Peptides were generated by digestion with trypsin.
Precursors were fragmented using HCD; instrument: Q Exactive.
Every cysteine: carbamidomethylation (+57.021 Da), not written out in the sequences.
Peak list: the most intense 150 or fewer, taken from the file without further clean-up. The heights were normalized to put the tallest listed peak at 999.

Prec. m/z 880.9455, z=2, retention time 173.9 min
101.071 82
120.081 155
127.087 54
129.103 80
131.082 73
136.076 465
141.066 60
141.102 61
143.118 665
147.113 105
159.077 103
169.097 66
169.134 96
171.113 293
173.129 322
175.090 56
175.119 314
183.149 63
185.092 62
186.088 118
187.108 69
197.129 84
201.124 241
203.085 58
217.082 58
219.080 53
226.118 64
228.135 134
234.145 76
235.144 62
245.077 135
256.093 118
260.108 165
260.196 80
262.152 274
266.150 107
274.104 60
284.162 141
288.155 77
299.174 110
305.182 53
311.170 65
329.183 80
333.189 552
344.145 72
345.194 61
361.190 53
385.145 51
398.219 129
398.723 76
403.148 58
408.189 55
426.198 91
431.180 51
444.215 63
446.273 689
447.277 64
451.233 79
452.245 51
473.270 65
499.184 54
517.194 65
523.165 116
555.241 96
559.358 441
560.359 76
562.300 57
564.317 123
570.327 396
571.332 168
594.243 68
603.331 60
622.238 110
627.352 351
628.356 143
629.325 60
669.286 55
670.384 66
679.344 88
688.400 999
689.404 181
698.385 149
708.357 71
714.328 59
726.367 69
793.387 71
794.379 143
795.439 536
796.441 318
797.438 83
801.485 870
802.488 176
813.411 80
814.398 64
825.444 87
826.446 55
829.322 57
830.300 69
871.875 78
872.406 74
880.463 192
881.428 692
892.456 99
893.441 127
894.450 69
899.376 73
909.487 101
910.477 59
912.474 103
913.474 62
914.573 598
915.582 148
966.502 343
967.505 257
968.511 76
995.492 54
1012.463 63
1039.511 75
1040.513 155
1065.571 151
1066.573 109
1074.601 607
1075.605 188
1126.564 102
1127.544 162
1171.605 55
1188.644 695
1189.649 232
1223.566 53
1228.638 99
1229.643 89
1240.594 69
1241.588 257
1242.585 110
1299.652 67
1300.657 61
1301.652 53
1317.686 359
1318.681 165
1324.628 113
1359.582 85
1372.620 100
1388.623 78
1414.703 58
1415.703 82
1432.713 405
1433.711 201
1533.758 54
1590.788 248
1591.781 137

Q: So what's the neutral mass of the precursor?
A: Take the m/z, subtract 1.00728, multiply what remains by 2, and you get 1759.876 Da.

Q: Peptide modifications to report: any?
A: Negative.

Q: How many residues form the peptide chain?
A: Number of residues: 16.

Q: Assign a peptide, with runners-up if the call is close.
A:
  GIGTDENCLIEILASR (confidence 99%)

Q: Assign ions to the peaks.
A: int GT-CO 131.082 | int GT-H2O 141.066 | a2 143.118 | int GT 159.077 | b2 171.113 | y1 175.119 | int TD 217.082 | b3 228.135 | int DE 245.077 | int GTD-H2O 256.093 | y2 262.152 | int GTD 274.104 | b4-H2O 311.170 | b4 329.183 | y3 333.189 | int GTDE 403.148 | b5-H2O 426.198 | y4 446.273 | y4 13C 447.277 | b6-H2O 555.241 | y5 559.358 | y5 13C 560.359 | b7-H2O 669.286 | y6-H2O 670.384 | y6 688.400 | y6 13C 689.404 | y7 801.485 | y7 13C 802.488 | b8-H2O 829.322 | b8-NH3 830.300 | y8 914.573 | y8 13C 915.582 | y9 1074.601 | y9 13C 1075.605 | y10 1188.644 | y10 13C 1189.649 | y11 1317.686 | y11 13C 1318.681 | y12-H2O 1414.703 | y12-H2O 13C 1415.703 | y12 1432.713 | y12 13C 1433.711 | y13 1533.758 | y14 1590.788 | y14 13C 1591.781